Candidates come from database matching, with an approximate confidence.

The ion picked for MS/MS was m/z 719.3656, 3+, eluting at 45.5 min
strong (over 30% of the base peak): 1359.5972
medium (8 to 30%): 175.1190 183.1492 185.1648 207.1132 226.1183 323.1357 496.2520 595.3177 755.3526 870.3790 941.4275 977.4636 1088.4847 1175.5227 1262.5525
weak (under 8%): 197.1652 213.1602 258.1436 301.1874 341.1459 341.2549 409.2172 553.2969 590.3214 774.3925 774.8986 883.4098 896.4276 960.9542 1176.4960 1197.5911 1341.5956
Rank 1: KVLVDNKPSSFADC[Carbamidomethyl]VSYAR
Assignment confidence: 99%
Alternatives: none in contention
Modified residues: carbamidomethylation on C14 | Formula: C94H150N26O30S | Monoisotopic mass: 2155.0732 Da | Source protein: E1 ubiquitin-activating enzyme (DPMN_121144, A0A9D4JP70) | Residues: 685-703 | Observed mass: 2155.075 Da
Peak assignments: 175.1190: y1, 185.1648: VL-CO internal, 213.1602: VL internal, 341.2549: b3, 409.2172: y3, 496.2520: y4, 595.3177: y5, 755.3526: y6, 870.3790: y7, 941.4275: y8, 1088.4847: y9, 1175.5227: y10, 1262.5525: y11, 1341.5956: y12-H2O, 1359.5972: y12

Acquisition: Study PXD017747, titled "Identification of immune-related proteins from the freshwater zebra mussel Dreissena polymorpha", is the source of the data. The biological source of the sample is Dreissena polymorpha. Enzyme used for proteolysis: trypsin. The data come from Q Exactive HF.